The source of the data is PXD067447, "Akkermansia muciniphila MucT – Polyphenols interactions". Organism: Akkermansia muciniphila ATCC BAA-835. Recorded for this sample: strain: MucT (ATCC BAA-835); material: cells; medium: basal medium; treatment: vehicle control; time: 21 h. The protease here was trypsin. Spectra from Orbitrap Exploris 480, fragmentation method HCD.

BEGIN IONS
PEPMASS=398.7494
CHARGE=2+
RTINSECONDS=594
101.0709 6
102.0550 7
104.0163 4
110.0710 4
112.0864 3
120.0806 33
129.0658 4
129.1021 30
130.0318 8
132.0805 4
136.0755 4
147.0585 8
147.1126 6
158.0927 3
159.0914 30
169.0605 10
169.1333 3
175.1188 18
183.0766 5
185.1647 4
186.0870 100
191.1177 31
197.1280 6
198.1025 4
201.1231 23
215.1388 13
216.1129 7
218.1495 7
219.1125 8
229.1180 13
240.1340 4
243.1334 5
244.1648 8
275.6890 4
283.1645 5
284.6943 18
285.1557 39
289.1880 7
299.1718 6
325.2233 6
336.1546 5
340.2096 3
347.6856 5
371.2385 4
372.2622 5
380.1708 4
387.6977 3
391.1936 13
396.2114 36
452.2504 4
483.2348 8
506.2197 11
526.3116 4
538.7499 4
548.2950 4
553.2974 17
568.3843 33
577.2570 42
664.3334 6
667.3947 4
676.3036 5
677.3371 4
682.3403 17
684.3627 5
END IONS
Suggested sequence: VEPVKPK
Match confidence: about even
Observed mass: 795.484 Da
Peak identities: 568.3843 (y5), 129.1021 (y1-H2O), 201.1231 (a2), 284.6943 (y5(2+)), 229.1180 (b2), 244.1648 (y2), 102.0550 (imm. E), 147.1126 (y1), 372.2622 (y3), 340.2096 (y6-H2O(2+))